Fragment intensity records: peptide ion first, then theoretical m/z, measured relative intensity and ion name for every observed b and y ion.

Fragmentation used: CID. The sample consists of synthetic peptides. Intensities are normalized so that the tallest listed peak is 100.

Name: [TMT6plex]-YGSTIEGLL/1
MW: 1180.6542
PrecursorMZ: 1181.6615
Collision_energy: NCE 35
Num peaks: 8
393.234 4 b(1)
450.255 4 b(2)
537.287 8 b(3)
638.335 21 b(4)
751.419 29 b(5)
880.461 71 b(6)
937.483 56 b(7)
1050.567 100 b(8)

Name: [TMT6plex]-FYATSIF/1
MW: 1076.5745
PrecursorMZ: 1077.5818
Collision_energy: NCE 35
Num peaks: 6
377.239 16 b(1)
540.302 32 b(2)
611.339 43 b(3)
712.387 51 b(4)
799.419 100 b(5)
912.503 86 b(6)

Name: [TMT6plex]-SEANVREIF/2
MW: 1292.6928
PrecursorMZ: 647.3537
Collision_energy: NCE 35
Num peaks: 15
279.170 2 y(2)
317.202 7 b(1)
443.751 48 b(6)++
446.245 26 b(2)
489.256 2 y(8)++
508.272 100 b(7)++
517.282 19 b(3)
564.314 64 y(4)
631.325 30 b(4)
663.382 6 y(5)
730.393 24 b(5)
777.425 7 y(6)
848.462 32 y(7)
977.505 11 y(8)
1015.537 2 b(7)

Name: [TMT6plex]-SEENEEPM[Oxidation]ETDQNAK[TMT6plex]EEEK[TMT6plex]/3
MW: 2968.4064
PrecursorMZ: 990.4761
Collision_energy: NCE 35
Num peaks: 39
317.202 2 b(1)
376.276 11 y(1)
446.245 7 b(2)
505.318 10 y(2)
560.834 6 y(5)++
575.287 11 b(3)
596.353 18 y(6)++
634.361 11 y(3)
653.374 5 y(7)++
689.330 7 b(4)
717.404 100 y(8)++
763.404 11 y(4)
774.917 11 y(9)++
818.373 20 b(5)
825.441 24 y(10)++
889.962 11 y(11)++
947.416 63 b(6)
963.480 48 y(12)++
1012.006 29 y(13)++
1044.468 11 b(7)
1076.528 8 y(14)++
1104.012 6 b(15)++
1120.661 6 y(5)
1141.049 3 y(15)++
1168.534 6 b(16)++
1191.504 6 b(8)
1198.070 7 y(16)++
1233.055 5 b(17)++
1262.592 6 y(17)++
1297.576 13 b(18)++
1305.741 4 y(7)
1320.546 5 b(9)
1327.113 2 y(18)++
1421.594 1 b(10)
1433.800 2 y(8)
1536.621 15 b(11)
1649.875 1 y(10)
1664.679 1 b(12)
1778.722 2 b(13)